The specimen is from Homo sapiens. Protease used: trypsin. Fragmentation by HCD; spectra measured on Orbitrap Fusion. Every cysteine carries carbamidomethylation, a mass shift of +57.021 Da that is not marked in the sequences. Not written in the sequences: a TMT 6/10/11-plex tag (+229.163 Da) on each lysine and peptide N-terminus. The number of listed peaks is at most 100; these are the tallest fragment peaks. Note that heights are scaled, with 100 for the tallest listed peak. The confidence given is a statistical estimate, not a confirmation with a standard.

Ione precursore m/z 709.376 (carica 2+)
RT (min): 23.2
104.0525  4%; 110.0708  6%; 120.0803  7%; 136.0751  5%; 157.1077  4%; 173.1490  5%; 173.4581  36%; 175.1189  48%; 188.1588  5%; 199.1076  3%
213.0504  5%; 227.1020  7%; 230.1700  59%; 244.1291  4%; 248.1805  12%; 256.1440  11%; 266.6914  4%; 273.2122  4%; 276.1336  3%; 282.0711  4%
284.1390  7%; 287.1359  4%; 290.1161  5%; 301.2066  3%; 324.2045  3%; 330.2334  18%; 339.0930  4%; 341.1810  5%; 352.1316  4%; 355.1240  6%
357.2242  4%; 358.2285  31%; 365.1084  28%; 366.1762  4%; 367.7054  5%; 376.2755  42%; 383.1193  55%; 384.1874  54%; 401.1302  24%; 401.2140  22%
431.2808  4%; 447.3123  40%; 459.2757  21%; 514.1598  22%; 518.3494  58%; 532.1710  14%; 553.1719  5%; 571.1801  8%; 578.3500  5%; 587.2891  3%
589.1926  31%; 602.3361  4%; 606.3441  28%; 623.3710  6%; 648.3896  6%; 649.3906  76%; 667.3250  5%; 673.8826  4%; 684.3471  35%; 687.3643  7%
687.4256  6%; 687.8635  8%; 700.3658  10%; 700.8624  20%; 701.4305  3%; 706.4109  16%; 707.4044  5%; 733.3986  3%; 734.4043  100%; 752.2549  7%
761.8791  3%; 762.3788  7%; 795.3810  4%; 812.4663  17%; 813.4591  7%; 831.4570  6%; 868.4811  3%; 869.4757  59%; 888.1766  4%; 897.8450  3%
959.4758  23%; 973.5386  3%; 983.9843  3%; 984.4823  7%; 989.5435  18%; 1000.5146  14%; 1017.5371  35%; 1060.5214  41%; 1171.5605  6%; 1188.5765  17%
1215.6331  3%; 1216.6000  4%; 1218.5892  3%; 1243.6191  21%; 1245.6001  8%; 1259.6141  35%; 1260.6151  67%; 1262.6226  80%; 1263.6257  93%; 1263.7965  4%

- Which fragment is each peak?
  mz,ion
175.1189,y1
401.2140,y3
587.2891,y4
684.3471,y5
959.4758,y7
1060.5214,y8
358.2285,b1
459.2757,b2
606.3441,b3
734.4043,b4
831.4570,b5
1017.5371,b6
1243.6191,b8
157.1077,y1-H2O
287.1359,y2-NH3
384.1874,y3-NH3
667.3250,y5-NH3
795.3810,y6-NH3
1000.5146,b6-NH3
330.2334,a1
431.2808,a2
578.3500,a3
706.4109,a4
989.5435,a6
1215.6331,a8
700.3658,prec-H2O²⁺
700.8624,prec-NH3²⁺
120.0803,immonium F
230.1700,tag ion

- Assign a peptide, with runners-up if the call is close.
  1) QTFQPWPER [0.99]

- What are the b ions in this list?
  b1, b2, b3, b4, b5, b6 and b8.

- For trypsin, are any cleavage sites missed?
  Count: 0.